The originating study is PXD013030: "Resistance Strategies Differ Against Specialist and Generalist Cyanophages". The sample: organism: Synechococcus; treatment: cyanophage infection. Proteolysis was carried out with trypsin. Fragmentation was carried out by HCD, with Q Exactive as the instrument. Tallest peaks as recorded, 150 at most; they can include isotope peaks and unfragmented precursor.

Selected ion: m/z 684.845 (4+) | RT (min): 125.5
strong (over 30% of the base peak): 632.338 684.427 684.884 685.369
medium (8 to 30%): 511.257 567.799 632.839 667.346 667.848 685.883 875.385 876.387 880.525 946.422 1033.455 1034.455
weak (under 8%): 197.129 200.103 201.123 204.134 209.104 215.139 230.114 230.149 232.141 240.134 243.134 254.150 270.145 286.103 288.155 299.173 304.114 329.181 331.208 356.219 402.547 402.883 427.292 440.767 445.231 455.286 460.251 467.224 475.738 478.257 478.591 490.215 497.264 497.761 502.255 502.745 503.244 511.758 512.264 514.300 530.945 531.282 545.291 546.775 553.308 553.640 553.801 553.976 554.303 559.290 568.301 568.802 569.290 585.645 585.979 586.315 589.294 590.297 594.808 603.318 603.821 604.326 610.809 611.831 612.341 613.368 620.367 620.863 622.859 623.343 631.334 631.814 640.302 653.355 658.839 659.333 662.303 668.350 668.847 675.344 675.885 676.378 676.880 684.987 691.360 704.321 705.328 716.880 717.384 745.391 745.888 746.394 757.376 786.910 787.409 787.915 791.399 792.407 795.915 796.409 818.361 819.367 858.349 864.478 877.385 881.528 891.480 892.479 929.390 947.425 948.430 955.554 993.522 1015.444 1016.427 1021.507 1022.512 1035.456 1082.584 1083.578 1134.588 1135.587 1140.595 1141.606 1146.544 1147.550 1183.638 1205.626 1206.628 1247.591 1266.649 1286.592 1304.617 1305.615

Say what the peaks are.
232.141 = y2, 331.208 = y3, 460.251 = y4, 589.294 = y5, 704.321 = y6, 818.361 = y7, 875.385 = y8, 946.422 = y9, 1033.455 = y10, 1146.544 = y11, 1247.591 = y12, 1304.617 = y13, 209.104 = b2, 475.738 = b9^2+, 1021.507 = b10, 511.257 = b10^2+, 1134.588 = b11, 567.799 = b11^2+, 1205.626 = b12, 603.318 = b12^2+, 402.547 = b12^3+, 667.346 = b13^2+, 445.231 = b13^3+, 716.880 = b14^2+, 478.257 = b14^3+, 745.391 = b15^2+, 497.264 = b15^3+, 795.915 = b16^2+, 530.945 = b16^3+, 929.390 = y9-NH3, 1015.444 = y10-H2O, 1016.427 = y10-NH3, 1286.592 = y13-H2O, 467.224 = b9-NH3^2+, 502.255 = b10-H2O^2+, 502.745 = b10-NH3^2+, 559.290 = b11-NH3^2+, 594.808 = b12-NH3^2+, 658.839 = b13-NH3^2+, 786.910 = b16-H2O^2+, 197.129 = int(TI-H2O), 200.103 = int(AQ), 201.123 = int(IS), 215.139 = int(TI), 299.173 = int(NAI), 329.181 = int(ISAG), 402.883 = b12^3+ 13C, 478.591 = b14^3+ 13C, 503.244 = b10-NH3^2+ 13C, 511.758 = b10^2+ 13C, 512.264 = b10^2+ 13C2, 531.282 = b16^3+ 13C, 568.301 = b11^2+ 13C, 568.802 = b11^2+ 13C2, 590.297 = y5 13C, 603.821 = b12^2+ 13C, 604.326 = b12^2+ 13C2, 667.848 = b13^2+ 13C, 668.350 = b13^2+ 13C2, 668.847 = b13^2+ 13C3, 705.328 = y6 13C, 717.384 = b14^2+ 13C, 745.888 = b15^2+ 13C, 746.394 = b15^2+ 13C2, 787.409 = b16-H2O^2+ 13C, 787.915 = b16-H2O^2+ 13C2, 796.409 = b16^2+ 13C, 819.367 = y7 13C, 876.387 = y8 13C, 877.385 = y8 13C2, 947.425 = y9 13C, 948.430 = y9 13C2, 1022.512 = b10 13C, 1034.455 = y10 13C, 1035.456 = y10 13C2, 1135.587 = b11 13C, 1147.550 = y11 13C, 1206.628 = b12 13C, 1305.615 = y13 13C

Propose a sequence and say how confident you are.
HAKPISDSNAIAQVGTISAGNDEEVGR
P(correct): 0.99